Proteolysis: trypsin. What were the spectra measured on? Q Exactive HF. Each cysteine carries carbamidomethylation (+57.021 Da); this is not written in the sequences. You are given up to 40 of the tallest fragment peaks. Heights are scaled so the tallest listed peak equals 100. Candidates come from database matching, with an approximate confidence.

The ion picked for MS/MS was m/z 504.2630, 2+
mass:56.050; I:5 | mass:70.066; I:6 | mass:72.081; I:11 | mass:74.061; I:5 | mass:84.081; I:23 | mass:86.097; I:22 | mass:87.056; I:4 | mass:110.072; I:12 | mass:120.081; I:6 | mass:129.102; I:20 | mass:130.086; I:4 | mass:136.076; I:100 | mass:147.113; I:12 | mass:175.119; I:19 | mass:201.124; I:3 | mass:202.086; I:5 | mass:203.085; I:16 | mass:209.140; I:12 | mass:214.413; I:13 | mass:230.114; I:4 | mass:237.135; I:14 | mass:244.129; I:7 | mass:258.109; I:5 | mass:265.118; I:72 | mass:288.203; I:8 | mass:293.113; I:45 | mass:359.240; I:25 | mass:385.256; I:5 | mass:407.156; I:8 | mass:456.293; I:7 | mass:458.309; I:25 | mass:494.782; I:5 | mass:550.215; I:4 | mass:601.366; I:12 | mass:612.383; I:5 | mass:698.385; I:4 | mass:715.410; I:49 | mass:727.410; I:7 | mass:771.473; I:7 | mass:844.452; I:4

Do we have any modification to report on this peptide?
Yes, as follows: methylation on E4.

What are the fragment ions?
  175.119 y1
  288.203 y2
  359.240 y3
  458.309 y4
  601.366 y5
  715.410 y6
  844.452 y7
  293.113 b2
  407.156 b3
  550.215 b4
  698.385 y6-NH3
  265.118 a2
  230.114 int NE[+14.0157]-CO
  258.109 int NE[+14.0157]
  72.081 imm(V)
  86.097 imm(L/I)
  87.056 imm(N)
  136.076 imm(Y)

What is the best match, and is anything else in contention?
1. YENE[+14.0157]VALR - strong, 85%